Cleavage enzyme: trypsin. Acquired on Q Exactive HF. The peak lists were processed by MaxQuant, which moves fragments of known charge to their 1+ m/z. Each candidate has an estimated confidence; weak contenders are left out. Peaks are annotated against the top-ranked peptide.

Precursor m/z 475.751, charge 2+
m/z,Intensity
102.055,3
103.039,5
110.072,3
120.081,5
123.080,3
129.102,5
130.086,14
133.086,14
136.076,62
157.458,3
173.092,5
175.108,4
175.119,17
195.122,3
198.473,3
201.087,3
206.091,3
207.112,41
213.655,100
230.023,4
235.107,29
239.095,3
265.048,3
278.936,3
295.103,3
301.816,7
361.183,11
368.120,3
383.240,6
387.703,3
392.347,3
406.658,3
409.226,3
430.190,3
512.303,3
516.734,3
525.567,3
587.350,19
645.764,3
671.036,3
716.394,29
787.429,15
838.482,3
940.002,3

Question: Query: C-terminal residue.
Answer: R (arginine).

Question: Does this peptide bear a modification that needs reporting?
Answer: The answer is no.

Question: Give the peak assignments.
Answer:
* 102.055 = imm. E
* 136.076 = imm. Y
* 173.092 = internal AE-CO
* 175.119 = y1
* 201.087 = internal AE
* 207.112 = a2
* 235.107 = b2
* 361.183 = y3
* 587.350 = y5
* 716.394 = y6
* 787.429 = y7

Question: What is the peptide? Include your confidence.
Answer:
  YAEILADR [0.99]

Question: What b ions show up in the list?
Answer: b2.